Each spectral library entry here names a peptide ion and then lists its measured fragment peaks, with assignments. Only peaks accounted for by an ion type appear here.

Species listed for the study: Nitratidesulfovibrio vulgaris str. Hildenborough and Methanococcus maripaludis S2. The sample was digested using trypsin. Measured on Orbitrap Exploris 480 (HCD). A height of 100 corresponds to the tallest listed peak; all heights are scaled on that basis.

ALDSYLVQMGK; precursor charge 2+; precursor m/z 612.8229
{129.103, 8} (y1-H2O);{136.076, 9} (Y immonium);{157.134, 100} (a2);{185.129, 39} (b2);{204.135, 12} (y2);{229.120, 8} (internal LD);{300.157, 16} (b3);{335.177, 21} (y3)
{341.220, 7} (internal LVQ);{348.119, 8} (internal DSY-H2O);{366.133, 9} (internal DSY);{445.224, 11} (y4-H2O);{446.209, 17} (y4-NH3);{463.235, 30} (y4);{479.214, 15} (internal LDSY);{511.751, 8} (y9-H2O^2)
{562.303, 38} (y5);{675.389, 42} (y6);{838.455, 23} (y7);{925.487, 33} (y8);{1022.500, 42} (y9-H2O);{1040.513, 71} (y9)
Conf.: 99%

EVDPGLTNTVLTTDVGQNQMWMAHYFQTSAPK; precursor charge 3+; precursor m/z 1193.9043
{201.124, 22} (a2);{244.167, 64} (y2);{268.167, 20} (internal PGL);{270.110, 24} (internal DPG);{326.135, 16} (b3-H2O);{369.217, 21} (internal PGLT);{480.210, 30} (b5-H2O);{498.219, 16} (b5)
{503.285, 15} (y5);{611.305, 32} (b6);{712.356, 22} (b7);{778.419, 23} (y7);{941.477, 20} (y8);{1012.965, 18} (y17^2);{1013.467, 30} (y17^2 iso1);{1062.503, 17} (y18^2)
{1063.000, 31} (y18^2 iso1);{1078.541, 28} (y9);{1079.540, 34} (y9 iso1);{1149.578, 26} (y10);{1170.541, 17} (y20^2);{1171.036, 39} (y20^2 iso1);{1221.064, 31} (y21^2);{1221.564, 65} (y21^2 iso1)
{1277.605, 38} (y22^2);{1278.105, 100} (y22^2 iso1);{1280.629, 16} (y11);{1466.708, 15} (y12);{1467.710, 19} (y12 iso1)
Conf.: 99%

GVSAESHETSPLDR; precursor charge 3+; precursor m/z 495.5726
{102.055, 10} (E immonium);{110.071, 13} (H immonium);{129.103, 100} (a2);{157.096, 19} (b2);{158.093, 10} (y1-NH3);{175.120, 53} (y1);{477.739, 19} (y8^2);{500.283, 15} (y4)
{521.254, 21} (y9^2);{576.772, 12} (y10-H2O^2);{585.774, 13} (y10^2);{587.318, 10} (y5);{621.290, 16} (y11^2);{655.805, 12} (b13^2);{664.810, 85} (y12^2);{688.367, 25} (y6)
{817.409, 24} (y7)
Conf.: 99%